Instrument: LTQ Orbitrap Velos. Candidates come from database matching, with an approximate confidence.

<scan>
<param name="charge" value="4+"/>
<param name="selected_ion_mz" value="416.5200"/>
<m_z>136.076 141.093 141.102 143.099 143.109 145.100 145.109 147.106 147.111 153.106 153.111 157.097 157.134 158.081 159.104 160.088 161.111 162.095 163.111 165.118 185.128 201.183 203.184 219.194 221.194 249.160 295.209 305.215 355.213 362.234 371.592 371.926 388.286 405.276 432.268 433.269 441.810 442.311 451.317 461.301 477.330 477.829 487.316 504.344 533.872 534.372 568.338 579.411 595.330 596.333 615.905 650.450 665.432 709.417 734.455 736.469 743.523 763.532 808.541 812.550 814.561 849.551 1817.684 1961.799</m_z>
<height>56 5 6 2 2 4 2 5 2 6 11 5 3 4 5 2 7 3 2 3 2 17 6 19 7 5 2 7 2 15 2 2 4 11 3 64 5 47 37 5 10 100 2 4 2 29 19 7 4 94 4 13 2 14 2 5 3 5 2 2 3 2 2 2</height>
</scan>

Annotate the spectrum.
451.317: y1
442.311: y2 2+
295.209: y2 3+
477.829: y3 2+
534.372: y4 2+
615.905: y5 2+
362.234: b1
433.269: b2
596.333: b3
709.417: b4
405.276: a2
568.338: a3
157.134: int IA-CO
185.128: int IA
504.344: int AK[iTRAQ8plex]
136.076: immonium Y
305.215: tag ion

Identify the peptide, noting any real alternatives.
[iTRAQ8plex]-GAYIAK[iTRAQ8plex]K[iTRAQ8plex]
Est. probability: 99%

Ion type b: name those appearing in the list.
b1, b2, b3 and b4.

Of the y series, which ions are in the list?
y1, y2, y3, y4 and y5.

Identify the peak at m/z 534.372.
The peak at m/z 534.372 is assigned to y4 2+, which represents the last 4 residues (IAKK), charge 2+.